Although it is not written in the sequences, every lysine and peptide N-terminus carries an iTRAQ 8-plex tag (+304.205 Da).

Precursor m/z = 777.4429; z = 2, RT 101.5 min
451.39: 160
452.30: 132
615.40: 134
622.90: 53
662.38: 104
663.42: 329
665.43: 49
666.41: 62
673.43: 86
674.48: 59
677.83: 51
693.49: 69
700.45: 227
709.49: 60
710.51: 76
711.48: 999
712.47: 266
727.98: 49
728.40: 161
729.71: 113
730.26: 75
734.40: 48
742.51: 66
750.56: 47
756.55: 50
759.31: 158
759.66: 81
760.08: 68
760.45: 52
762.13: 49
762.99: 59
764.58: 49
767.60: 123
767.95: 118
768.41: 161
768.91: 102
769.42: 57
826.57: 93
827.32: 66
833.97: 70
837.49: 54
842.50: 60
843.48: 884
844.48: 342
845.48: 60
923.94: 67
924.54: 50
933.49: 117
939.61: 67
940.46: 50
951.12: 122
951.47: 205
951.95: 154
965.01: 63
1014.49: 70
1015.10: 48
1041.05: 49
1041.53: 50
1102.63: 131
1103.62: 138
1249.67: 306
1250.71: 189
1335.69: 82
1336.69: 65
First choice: FYIDPYK
Conf.: near certain, 98%
Modified residues: only the fixed ones | Molecular formula: C62[13C]14H112N14[15N]2O18 | Monoisotopic mass: 1552.8751 Da | Error: -2.5 ppm | Backbone bonds with an ion: 5 of 6 | Precursor neutral mass: 1552.871 Da
Labelled peaks:
451.39: y(1)+
711.48: y(3)+
826.57: y(4)+
939.61: y(5)+
1102.63: y(6)+
452.30: b(1)+
615.40: b(2)+
728.40: b(3)+
843.48: b(4)+
1103.62: b(6)+
693.49: y(3)-H2O+
710.51: b(3)-H2O+
700.45: a(3)+
768.41: precursor-H2O++
712.47: y(3)+ iso1
844.48: b(4)+ iso1

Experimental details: The sample was prepared from Rattus norvegicus. Anti-Flag magnetic bead IP, acidic elution, trypsin digestion, iTRAQ 6-plex labelling, pooled, C18 desalting and high-pH reversed-phase fractionation; nano-LC C18 on Orbitrap Fusion with SPS-MS3 quantification. Experimental condition: strain: Sprague Dawley; material: primary neonatal cardiomyocytes; treatment: anti-Flag immunoprecipitation; medium: DMEM/F12 with 10% fetal bovine serum; mixed conditions: 3 Flag-MEF2A transfected and 3 non-transfected control IPs. Digestion of the proteins employed trypsin. Mass spectrometer: Orbitrap Fusion. Fragmentation method: CID. Fragments were measured at unit resolution, so match them within 0.5 m/z.